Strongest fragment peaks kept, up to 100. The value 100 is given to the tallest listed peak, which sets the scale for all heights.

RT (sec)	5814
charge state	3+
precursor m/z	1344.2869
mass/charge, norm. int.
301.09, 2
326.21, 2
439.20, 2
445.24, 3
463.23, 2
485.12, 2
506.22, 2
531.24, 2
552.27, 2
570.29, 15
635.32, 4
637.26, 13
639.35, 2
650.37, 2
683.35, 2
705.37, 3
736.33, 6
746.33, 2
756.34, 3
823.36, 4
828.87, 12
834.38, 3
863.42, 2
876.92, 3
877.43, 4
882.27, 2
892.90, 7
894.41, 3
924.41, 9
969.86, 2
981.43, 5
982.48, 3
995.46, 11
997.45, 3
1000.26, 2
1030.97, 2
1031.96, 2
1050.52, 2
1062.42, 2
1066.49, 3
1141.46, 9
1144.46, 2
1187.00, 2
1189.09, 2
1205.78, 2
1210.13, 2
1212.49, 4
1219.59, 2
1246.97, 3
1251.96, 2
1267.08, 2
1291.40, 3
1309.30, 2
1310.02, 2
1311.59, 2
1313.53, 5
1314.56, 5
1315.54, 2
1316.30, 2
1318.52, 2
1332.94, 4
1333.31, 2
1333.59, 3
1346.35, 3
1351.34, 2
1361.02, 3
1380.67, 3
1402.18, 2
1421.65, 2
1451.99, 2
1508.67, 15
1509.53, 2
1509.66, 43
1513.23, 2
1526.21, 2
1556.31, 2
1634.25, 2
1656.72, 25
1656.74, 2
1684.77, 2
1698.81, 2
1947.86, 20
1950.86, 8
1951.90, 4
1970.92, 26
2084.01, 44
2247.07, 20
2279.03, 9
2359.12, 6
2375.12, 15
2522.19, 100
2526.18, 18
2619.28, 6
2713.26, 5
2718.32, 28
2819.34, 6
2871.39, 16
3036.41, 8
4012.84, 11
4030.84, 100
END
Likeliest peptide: LLGGNDPPC(+57.02)APVESTPFFAIYQFPVTAC(+57.02)GTSVMEDSR
Estimated confidence: 99%
Also possible: n/a
Formula: C178H268N44O57S3
Precursor mass error: -4.9 ppm
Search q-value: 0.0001
Order not shown by the fragments: L1-D6, P11-F17, G29-T30, E34-R37
Labelled peaks:
internal-FPVT 445.24
y4 506.22
b6-H2O 552.27
b6 570.29
y5 637.26
y6 736.33
y14-H2O++ 746.33
y7 823.36
y15++ 828.87
y16++ 892.90
b9 924.41
y9 981.43
b10 995.46
y18++ 1030.97
y19++ 1066.49
y10 1141.46
y11 1212.49
y12 1313.53
y14 1509.66
y29++ 1634.25
y15 1656.74
y17 1947.86
y36-NH3++ 1950.86
b19 1970.92
b20 2084.01
b21 2247.07
y20 2279.03
b22 2375.12
b23 2522.19
b24 2619.28
b25 2718.32
b26 2819.34
y27 3036.41
precursor 4030.84

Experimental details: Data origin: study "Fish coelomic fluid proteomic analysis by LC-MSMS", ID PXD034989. The peptides come from proteins digested with trypsin. Spectra from timsTOF Pro.